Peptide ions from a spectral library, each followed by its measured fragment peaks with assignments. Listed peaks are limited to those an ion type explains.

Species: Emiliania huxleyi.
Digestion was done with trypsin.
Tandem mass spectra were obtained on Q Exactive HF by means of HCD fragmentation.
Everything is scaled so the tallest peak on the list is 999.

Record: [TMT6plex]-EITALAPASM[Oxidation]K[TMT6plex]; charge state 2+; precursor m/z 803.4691
169.097 40 int. AP
230.170 999 whole tag
331.218 282 a1
359.213 767 b1
376.276 224 y1
444.302 189 a2
459.313 166 y2-CH4SO
472.297 353 b2
545.348 41 a3
546.345 205 y3-CH4SO
555.335 75 b3-H2O
573.345 398 b3
616.386 67 a4
626.371 154 b4-H2O
644.382 501 b4
714.435 551 y5-CH4SO
729.471 55 a5
757.466 285 b5
771.470 138 p-CH4SO++
778.432 49 y5
785.472 158 y6-CH4SO
828.503 239 b6
898.556 78 y7-CH4SO
969.591 55 y8-CH4SO
1070.640 63 y9-CH4SO
Assignment confidence: 99%